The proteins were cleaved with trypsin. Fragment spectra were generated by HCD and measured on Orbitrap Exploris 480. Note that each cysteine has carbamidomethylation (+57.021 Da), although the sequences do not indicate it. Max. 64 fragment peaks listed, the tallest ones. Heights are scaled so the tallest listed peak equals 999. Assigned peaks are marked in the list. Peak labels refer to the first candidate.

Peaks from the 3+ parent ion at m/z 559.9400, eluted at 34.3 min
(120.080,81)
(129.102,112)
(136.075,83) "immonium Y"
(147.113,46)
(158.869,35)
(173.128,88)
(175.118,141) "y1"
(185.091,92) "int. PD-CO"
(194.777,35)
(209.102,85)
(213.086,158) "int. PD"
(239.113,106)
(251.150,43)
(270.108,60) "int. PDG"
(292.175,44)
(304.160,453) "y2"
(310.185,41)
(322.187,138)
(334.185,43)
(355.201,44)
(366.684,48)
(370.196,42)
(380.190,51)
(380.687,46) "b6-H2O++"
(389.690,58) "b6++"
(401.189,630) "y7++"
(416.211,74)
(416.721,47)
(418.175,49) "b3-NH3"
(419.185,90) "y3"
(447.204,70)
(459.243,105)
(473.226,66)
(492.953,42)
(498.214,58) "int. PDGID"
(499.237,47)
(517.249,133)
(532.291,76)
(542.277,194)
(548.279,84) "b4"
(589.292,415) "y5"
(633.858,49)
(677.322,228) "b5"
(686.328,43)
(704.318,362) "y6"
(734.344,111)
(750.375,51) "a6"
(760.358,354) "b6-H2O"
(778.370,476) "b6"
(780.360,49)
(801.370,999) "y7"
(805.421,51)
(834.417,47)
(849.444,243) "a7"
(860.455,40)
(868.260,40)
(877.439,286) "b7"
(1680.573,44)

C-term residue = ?
Arginine (R).

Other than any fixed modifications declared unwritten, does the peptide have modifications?
Negative.

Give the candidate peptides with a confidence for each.
DRYLETVPDGIDER
Confidence: 0.99
Lower-ranked matches: n/a

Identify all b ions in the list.
b4, b5, b6 and b7.

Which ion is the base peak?
The m/z 801.370 peak is y7, meaning the last 7 residues (PDGIDER), charge 1+.

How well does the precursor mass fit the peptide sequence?
Calculated m/z: 559.9408; error: -1.4 ppm.